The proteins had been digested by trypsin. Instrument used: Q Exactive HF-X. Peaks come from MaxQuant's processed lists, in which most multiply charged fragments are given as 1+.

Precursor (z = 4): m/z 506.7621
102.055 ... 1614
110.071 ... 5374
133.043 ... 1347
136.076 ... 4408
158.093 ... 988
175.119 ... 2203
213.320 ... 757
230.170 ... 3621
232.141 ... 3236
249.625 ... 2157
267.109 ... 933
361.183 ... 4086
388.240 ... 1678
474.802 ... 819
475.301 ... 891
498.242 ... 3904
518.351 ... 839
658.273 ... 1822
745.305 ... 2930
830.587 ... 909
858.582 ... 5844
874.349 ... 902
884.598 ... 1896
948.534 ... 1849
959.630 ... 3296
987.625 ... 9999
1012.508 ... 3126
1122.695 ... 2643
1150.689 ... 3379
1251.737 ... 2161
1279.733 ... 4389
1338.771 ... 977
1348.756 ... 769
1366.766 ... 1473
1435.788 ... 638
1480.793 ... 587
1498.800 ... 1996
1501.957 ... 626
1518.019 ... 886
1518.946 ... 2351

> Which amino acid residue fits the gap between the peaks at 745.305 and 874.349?
A gap of 129.044 fits glutamate (E), residue mass 129.043.

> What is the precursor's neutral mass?
Subtract 1.00728 from the m/z and multiply the result by 4: 2023.019 Da.

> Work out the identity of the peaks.
* 175.119 = y1 +R
* 232.141 = y2 +G
* 361.183 = y3 +E
* 498.242 = y4 +H
* 249.625 = y4^2
* 658.273 = y5 +C(cam)
* 745.305 = y6 +S
* 874.349 = y7 +E
* 388.240 = b2 +(tmt)-GT
* 858.582 = b4 +LK(tmt)
* 987.625 = b5 +E
* 1150.689 = b6 +Y
* 1279.733 = b7 +E
* 1366.766 = b8 +S
* 158.093 = y1-NH3
* 1348.756 = b8-H2O
* 830.587 = a4
* 959.630 = a5
* 1122.695 = a6
* 1251.737 = a7
* 1338.771 = a8
* 267.109 = internal-HE
* 102.055 = imm E
* 110.071 = imm H
* 133.043 = imm C(cam)
* 136.076 = imm Y
* 230.170 = cleaved tag

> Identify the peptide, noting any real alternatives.
(tmt)-GTLK(tmt)EYESC(cam)HEGR [0.99]

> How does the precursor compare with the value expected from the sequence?
Since the calculated m/z is 506.7622, the error works out to -0.3 ppm.

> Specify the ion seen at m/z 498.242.
The annotation at m/z 498.242 is y4, which stands for the last 4 residues (HEGR), charge 1+.

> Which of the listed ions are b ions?
b2, b4, b5, b6, b7 and b8.

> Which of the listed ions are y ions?
y1, y2, y3, y4, y5, y6 and y7.